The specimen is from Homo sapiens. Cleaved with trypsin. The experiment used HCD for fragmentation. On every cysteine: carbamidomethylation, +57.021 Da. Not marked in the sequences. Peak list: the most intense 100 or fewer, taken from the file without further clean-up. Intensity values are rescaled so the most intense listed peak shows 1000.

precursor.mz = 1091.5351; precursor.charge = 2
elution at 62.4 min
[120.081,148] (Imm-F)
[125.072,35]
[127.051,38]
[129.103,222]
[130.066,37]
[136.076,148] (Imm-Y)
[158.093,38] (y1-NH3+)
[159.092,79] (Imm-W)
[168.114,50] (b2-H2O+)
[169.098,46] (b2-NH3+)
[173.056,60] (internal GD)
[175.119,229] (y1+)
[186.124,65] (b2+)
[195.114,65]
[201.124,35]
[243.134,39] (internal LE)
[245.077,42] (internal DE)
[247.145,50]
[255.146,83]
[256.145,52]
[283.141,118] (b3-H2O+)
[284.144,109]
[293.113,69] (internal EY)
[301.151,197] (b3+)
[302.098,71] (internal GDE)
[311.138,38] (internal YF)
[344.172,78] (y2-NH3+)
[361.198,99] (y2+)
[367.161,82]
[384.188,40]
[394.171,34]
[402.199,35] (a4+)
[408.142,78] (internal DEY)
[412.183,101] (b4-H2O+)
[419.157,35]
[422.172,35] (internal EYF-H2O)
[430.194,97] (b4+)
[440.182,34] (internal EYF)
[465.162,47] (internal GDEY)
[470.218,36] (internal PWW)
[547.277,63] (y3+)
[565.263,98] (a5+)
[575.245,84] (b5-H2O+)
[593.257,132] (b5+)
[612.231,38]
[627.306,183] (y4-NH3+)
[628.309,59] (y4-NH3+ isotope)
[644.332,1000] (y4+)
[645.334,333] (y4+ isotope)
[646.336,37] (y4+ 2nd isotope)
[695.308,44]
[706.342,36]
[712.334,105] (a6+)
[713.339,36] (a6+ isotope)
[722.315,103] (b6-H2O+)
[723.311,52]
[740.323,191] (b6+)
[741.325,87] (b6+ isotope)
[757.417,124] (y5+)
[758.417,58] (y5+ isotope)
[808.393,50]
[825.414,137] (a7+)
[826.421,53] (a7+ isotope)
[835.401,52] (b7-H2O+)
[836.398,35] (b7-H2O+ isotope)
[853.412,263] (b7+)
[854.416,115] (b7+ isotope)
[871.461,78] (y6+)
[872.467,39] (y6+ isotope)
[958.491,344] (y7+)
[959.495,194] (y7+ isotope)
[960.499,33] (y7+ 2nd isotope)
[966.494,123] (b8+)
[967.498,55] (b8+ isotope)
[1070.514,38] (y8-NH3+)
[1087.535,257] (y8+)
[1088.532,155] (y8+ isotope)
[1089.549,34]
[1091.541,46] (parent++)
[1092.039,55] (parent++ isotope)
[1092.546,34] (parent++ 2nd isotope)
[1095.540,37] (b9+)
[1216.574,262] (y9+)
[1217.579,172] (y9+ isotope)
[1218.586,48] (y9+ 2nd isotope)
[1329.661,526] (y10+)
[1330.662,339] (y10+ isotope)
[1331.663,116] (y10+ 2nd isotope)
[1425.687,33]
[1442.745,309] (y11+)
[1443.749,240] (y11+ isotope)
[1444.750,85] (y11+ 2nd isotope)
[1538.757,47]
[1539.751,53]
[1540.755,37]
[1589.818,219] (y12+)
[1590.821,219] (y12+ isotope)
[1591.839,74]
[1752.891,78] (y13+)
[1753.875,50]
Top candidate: KGDEYFILEESNLPWWR
How sure: 99%
Lower-ranked matches: none close
Mods: none | Elemental formula: C103H144N24O29 | Precursor mass error: +1.2 ppm | Bonds covered: 15 of 16 | Organism: Homo sapiens